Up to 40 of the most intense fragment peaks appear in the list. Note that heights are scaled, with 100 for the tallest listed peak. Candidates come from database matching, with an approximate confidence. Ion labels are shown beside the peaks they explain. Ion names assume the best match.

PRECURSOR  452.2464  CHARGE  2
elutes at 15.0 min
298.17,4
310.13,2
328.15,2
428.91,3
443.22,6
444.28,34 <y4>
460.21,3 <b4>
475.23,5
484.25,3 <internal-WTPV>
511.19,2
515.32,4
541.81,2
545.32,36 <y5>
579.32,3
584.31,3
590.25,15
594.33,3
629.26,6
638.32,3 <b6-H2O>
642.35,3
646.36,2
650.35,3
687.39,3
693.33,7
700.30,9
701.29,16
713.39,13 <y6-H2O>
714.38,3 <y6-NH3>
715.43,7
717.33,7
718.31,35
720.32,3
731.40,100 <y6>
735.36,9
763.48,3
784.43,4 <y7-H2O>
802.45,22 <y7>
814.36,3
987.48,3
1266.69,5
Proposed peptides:
1. TAWTPVTK (confidence 99%)
Calculated monoisotopic mass: 902.4862 Da
Mass error: -8.8 ppm
Matched intensity: 55%
Backbone bonds with an ion: 4 of 7
Organism: Periconia digitata
Observed mass: 902.478 Da
Residues the ladder does not order: P5-K8

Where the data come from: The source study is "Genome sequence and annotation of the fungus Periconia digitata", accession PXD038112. Sample source (organism): Periconia digitata. Recorded for this sample: strain: Y3 (CNCM I-4278); material: mycelium. enzyme=trypsin. The data come from timsTOF Pro.